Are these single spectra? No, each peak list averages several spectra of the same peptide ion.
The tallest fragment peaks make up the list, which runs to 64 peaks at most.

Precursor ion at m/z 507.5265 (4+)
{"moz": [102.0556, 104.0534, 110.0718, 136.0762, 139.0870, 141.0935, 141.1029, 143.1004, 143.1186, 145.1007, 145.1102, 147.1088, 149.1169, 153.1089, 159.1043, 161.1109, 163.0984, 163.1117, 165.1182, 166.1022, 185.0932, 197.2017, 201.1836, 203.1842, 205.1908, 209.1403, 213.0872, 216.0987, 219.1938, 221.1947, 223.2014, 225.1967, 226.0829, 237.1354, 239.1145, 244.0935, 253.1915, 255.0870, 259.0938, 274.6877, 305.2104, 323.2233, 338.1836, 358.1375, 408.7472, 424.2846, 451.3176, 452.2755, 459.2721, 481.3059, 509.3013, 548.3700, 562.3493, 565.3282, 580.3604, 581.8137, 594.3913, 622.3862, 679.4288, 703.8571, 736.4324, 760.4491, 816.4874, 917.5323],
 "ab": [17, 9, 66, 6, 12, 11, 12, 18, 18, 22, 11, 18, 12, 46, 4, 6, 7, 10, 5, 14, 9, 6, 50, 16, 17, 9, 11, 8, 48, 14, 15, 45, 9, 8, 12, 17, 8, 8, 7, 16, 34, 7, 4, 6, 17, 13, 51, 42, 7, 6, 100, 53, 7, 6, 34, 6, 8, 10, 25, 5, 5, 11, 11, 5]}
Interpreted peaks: 102.0556 Imm-E, 104.0534 Imm-M, 110.0718 Imm-H, 305.2104 whole tag, 338.1836 internal THV, 358.1375 internal NEN, 408.7472 y4++, 424.2846 a1, 451.3176 y1, 459.2721 y5++, 481.3059 a2, 509.3013 b2, 562.3493 y2-H2O, 580.3604 y2, 581.8137 y7++, 594.3913 a3, 622.3862 b3, 679.4288 y3, 736.4324 b4, 816.4874 y4, 917.5323 y5
Best match: (itraq8)-FGINENMTHVEK(itraq8) - 0.99
Chemical formula: C75[13C]14H143N23[15N]2O26S; Theoretical neutral mass: 2026.0767 Da; Cleavages seen: 9 of 11; Source protein: Universal stress protein E (uspE, P0AAC0); Position in protein: 236-247; Protein's organism: Escherichia coli; Order not fixed by the main ion series: F1-G2, N6-M7

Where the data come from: The sample was sourced from Escherichia coli. Precursors were fragmented using HCD.